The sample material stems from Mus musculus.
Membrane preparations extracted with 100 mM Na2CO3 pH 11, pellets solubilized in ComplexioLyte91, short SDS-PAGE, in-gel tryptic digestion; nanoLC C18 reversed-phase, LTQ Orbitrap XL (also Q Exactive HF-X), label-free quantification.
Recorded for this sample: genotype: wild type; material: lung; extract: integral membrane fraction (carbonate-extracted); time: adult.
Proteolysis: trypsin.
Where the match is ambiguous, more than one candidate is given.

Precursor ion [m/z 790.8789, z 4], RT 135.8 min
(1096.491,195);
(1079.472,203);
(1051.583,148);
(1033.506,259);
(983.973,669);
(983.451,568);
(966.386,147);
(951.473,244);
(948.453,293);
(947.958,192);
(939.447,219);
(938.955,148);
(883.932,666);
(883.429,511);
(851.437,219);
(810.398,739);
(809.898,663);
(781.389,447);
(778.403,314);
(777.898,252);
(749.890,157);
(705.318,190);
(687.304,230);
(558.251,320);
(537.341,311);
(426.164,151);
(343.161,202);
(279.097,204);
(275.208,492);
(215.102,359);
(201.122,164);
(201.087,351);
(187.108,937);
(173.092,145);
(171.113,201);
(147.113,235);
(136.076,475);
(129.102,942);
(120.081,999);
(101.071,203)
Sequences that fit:
- DVQNTFYDIVAEFGPM[Oxidation]EHTQAVDYVKK - firm
Modifications: oxidation on M16
Theoretical neutral mass: 3159.4859 Da
Error: +0.2 ppm
Matched intensity: 86%
Bonds covered: 13 of 26
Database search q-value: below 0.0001
From protein: NADPH--cytochrome P450 reductase (Por, P37040)
Identified fragments:
(1096.491,195) b9;
(1079.472,203) b9-NH3;
(1051.583,148) y9;
(1033.506,259) ?;
(983.973,669) ?;
(983.451,568) ?;
(966.386,147) b8-NH3;
(951.473,244) ?;
(948.453,293) y16²⁺ isotope;
(947.958,192) y16²⁺;
(939.447,219) y16-NH3²⁺;
(938.955,148) y16-H2O²⁺;
(883.932,666) y15²⁺ isotope;
(883.429,511) y15²⁺;
(851.437,219) y15-CH4SO²⁺;
(810.398,739) y14²⁺ isotope;
(809.898,663) y14²⁺;
(781.389,447) y13²⁺;
(778.403,314) y14-CH4SO²⁺ isotope;
(777.898,252) y14-CH4SO²⁺;
(749.890,157) ?;
(705.318,190) b6;
(687.304,230) b6-H2O;
(558.251,320) b5;
(537.341,311) y4;
(426.164,151) int. FYD;
(343.161,202) b3;
(279.097,204) int. YD;
(275.208,492) y2;
(215.102,359) b2;
(201.122,164) ?;
(201.087,351) int. AE;
(187.108,937) a2;
(173.092,145) int. AE-CO;
(171.113,201) int. VA;
(147.113,235) y1;
(136.076,475) immonium Y;
(129.102,942) y1-H2O;
(120.081,999) immonium F;
(101.071,203) immonium Q